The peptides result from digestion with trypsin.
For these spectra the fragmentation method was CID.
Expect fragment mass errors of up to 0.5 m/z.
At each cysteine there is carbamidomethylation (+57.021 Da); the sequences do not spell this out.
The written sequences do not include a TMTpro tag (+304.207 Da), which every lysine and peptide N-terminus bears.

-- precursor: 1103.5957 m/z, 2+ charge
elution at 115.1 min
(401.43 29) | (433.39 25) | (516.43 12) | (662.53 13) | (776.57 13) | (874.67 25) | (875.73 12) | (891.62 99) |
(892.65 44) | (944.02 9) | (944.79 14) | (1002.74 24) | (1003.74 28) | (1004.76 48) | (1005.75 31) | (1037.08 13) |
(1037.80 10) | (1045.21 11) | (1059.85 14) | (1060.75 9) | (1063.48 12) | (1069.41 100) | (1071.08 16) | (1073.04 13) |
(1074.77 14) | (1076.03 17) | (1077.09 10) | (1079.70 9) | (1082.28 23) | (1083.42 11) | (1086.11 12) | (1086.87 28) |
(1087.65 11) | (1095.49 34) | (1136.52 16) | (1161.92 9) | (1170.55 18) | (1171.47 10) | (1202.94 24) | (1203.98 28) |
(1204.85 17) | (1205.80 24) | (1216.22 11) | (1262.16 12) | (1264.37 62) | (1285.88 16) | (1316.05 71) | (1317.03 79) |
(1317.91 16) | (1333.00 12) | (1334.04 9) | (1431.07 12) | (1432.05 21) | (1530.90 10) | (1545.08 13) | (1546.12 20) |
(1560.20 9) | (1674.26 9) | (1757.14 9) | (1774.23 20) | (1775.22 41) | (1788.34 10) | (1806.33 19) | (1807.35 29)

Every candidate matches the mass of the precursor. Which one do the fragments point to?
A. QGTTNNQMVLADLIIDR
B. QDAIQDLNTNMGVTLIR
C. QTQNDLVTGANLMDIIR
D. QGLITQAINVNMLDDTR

The peptide is QTQNDLVTGANLMDIIR (C). b and y ion matches: 3 for A, 6 for B, 19 for C and 3 for D.

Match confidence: very strong
Explained peaks: y3 = 401.43; b1 = 433.39; y4 or b2-H2O = 516.43; b3 = 662.53; b4 = 776.57; y7 or b5-NH3 = 874.67; b5 = 891.62; b5 isotope = 892.65; y9 = 1002.74; b6 = 1004.76; b6 isotope = 1005.75; b7-NH3 or y10-NH3 = 1086.87; y11 = 1202.94; y12 = 1316.05; b10 = 1333.00; b10 isotope = 1334.04; y13 = 1431.07; y14 = 1545.08; b12 = 1560.20; y16-NH3 = 1757.14; y16 = 1774.23